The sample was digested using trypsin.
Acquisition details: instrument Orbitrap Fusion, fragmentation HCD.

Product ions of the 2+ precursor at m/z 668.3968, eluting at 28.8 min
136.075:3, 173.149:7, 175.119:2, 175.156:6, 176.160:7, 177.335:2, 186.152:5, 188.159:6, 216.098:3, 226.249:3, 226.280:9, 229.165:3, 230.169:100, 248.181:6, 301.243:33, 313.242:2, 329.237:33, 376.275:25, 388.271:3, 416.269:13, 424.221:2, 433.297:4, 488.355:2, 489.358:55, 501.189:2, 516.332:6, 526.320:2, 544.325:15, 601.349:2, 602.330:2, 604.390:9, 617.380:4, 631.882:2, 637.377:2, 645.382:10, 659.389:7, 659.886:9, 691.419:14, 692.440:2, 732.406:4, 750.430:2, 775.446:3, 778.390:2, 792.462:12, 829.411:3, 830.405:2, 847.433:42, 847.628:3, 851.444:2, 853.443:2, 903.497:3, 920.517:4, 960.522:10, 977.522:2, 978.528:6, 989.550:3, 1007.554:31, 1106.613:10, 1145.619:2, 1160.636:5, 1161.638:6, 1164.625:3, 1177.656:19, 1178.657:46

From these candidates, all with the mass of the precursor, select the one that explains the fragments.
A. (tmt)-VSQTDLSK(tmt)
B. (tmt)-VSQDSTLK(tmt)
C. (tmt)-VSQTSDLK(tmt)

(tmt)-VSQTSDLK(tmt) (C).

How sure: 99%
Identified fragments:
376.275: y1
489.358: y2
604.390: y3
691.419: y4
792.462: y5
920.517: y6
1007.554: y7
329.237: b1
416.269: b2
544.325: b3
645.382: b4
732.406: b5
847.433: b6
960.522: b7
775.446: y5-NH3
903.497: y6-NH3
989.550: y7-H2O
526.320: b3-H2O
830.405: b6-NH3
301.243: a1
388.271: a2
516.332: a3
617.380: a4
659.389: parent-H2O++
659.886: parent-NH3++
216.098: int SQ
230.169: whole tag